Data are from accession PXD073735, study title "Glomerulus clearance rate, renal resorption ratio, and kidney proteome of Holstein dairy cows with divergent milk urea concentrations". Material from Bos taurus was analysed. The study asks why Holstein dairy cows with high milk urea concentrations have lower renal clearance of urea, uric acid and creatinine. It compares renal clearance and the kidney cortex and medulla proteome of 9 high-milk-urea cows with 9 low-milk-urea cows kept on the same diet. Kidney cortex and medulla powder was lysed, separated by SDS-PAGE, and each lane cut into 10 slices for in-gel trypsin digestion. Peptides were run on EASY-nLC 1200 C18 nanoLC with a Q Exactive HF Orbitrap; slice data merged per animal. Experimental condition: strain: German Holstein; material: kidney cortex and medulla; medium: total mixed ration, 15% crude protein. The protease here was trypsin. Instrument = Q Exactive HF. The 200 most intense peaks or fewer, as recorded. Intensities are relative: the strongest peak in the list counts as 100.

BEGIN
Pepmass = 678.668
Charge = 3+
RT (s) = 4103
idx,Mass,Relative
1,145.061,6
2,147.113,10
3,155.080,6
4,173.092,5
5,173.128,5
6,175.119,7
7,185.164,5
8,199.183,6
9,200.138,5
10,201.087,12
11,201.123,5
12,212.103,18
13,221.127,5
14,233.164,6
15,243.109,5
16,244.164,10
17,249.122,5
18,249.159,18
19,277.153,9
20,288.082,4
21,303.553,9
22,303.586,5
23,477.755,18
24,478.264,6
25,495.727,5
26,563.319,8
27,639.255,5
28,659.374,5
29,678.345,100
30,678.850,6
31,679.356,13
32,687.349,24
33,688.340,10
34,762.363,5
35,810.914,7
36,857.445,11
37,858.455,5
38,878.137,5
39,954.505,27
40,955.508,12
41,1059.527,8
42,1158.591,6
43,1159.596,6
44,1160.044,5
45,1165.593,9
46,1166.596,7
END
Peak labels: y1 175.119; y5 687.349; y7 857.445; y8 954.505; y8²⁺ 477.755; y10 1165.593; b2 277.153; y12-H2O²⁺ 688.340; a2 249.159; int GS 145.061; int PG 155.080; int PN 212.103; int TF-CO 221.127; int TF 249.122; y7+i 858.455; y8+i 955.508; y10+i 1166.596
Best candidate: IYYGGSEVPNPGITFTYR (0.90)
Modified residues: none
Molecular formula: C95H136N22O28
Calculated mass: 2032.9894 Da
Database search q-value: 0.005
Order taken from the database: I1-Y2, Y3-V8, P9-N10, G12-I13, T14-Y17